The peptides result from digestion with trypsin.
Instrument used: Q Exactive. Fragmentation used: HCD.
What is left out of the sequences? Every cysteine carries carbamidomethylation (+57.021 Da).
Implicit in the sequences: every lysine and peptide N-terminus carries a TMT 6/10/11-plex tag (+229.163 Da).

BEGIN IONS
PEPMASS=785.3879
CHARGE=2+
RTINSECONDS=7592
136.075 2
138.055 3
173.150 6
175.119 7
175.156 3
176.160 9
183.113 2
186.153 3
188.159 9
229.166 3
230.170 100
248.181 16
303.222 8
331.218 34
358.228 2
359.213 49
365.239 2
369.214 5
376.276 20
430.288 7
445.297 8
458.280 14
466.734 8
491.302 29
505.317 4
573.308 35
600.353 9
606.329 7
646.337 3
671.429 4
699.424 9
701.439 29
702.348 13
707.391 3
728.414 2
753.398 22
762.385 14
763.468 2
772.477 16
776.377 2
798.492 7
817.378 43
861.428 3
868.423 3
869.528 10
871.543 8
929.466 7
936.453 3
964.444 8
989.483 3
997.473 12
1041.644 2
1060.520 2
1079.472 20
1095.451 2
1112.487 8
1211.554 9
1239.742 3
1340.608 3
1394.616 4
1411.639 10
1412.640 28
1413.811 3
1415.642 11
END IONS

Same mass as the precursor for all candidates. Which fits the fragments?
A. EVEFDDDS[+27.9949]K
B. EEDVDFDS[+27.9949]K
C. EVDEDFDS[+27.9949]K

C; EVDEDFDS[+27.9949]K. The counts of b and y ions that match are 9 for A, 11 for B and 15 for C.

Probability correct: 90%
Annotated peaks: {"230.170": "cleaved tag", "359.213": "b1", "817.378": "b5", "573.308": "b3", "331.218": "a1", "491.302": "y2", "753.398": "y4", "1079.472": "b7", "376.276": "y1", "458.280": "b2", "702.348": "b4", "997.473": "y6", "1211.554": "y8", "1112.487": "y7", "964.444": "b6", "606.329": "y3", "430.288": "a2", "868.423": "y5", "936.453": "a6", "776.377": "parent-H2O++"}